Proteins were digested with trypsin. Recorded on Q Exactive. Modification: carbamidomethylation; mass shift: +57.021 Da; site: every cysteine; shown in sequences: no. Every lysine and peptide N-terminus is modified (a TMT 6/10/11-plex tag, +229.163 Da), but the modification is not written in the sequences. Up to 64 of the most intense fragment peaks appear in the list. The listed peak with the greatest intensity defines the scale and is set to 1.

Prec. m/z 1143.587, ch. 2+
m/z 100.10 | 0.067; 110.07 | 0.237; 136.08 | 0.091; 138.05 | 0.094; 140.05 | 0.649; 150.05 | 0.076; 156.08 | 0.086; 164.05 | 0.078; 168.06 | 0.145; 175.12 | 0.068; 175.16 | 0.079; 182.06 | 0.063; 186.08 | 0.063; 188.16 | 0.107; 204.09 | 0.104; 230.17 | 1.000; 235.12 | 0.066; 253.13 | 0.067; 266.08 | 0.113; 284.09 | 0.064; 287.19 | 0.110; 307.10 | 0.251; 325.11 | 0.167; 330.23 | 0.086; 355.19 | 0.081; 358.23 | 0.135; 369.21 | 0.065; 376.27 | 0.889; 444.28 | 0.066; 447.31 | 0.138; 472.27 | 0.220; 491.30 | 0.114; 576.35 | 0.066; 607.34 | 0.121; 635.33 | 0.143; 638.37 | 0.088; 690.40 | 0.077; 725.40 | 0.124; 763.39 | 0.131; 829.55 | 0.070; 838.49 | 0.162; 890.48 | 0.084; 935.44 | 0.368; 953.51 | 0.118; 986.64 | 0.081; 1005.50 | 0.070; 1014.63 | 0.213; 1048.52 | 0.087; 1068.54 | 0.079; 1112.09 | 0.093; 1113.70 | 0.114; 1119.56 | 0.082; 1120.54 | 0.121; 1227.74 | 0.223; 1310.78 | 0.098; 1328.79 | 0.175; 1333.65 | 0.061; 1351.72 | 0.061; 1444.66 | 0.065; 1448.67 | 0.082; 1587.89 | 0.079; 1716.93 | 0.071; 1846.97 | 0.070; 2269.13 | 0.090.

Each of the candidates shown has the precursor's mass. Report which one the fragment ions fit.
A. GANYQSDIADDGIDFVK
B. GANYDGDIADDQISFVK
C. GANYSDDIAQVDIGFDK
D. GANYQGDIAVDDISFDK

Candidate D.

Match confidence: almost certain
Interpreted peaks: 376.27 -> y1 | 491.30 -> y2 | 638.37 -> y3 | 725.40 -> y4 | 838.49 -> y5 | 953.51 -> y6 | 1068.54 -> y7 | 1351.72 -> y10 | 287.19 -> b1 | 358.23 -> b2 | 472.27 -> b3 | 635.33 -> b4 | 763.39 -> b5 | 935.44 -> b7 | 1048.52 -> b8 | 1119.56 -> b9 | 1333.65 -> b11 | 1448.67 -> b12 | 330.23 -> a2 | 444.28 -> a3 | 607.34 -> a4 | 136.08 -> Y immonium | 230.17 -> intact tag